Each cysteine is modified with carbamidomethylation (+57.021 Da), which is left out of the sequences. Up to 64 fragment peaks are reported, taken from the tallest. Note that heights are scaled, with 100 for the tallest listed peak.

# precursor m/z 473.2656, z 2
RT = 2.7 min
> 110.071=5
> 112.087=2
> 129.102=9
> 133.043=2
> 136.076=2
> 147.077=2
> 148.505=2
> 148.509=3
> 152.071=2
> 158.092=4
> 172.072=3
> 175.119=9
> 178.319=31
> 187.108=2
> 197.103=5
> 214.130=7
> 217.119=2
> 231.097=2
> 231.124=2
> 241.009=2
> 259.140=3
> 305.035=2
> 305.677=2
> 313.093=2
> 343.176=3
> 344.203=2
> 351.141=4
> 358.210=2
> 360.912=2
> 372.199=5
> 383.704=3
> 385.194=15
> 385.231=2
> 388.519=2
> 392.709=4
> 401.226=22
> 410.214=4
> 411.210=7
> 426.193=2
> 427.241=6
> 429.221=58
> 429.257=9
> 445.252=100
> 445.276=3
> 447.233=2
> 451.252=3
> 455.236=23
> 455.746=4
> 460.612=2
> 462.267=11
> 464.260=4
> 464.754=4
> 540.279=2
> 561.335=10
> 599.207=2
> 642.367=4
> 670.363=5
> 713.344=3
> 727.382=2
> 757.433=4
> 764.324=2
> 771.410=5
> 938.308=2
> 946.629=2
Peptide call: GNGRVSVTR [high, 99%]
Precursor error: +1.6 ppm
From protein: IgGFc-binding protein (FCGBP, Q9Y6R7)
Species: Homo sapiens
Observed mass: 944.517 Da
Order taken from the database: G1-N2, G3-R4, S6-V7
Peak labels: imm(R-NH3) at 112.087; y1-NH3 at 158.092; b2 at 172.072; y1 at 175.119; y2-NH3 at 259.140; y3-NH3 at 358.210; b4 at 385.194; y4 at 462.267; precursor-H2O 2+ at 464.260; precursor-NH3 2+ at 464.754; y5 at 561.335; a7 at 642.367; b7 at 670.363; y7-NH3 at 757.433; b8 at 771.410

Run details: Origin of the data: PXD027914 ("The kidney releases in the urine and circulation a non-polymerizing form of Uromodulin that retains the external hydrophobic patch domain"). This sample is of Homo sapiens origin. Recorded for this sample: method: Orbitrap Fusion Lumos, chymotrypsin digest, EThcD. Enzymatic digestion was performed using chymotrypsin. Tandem mass spectra were obtained by HCD.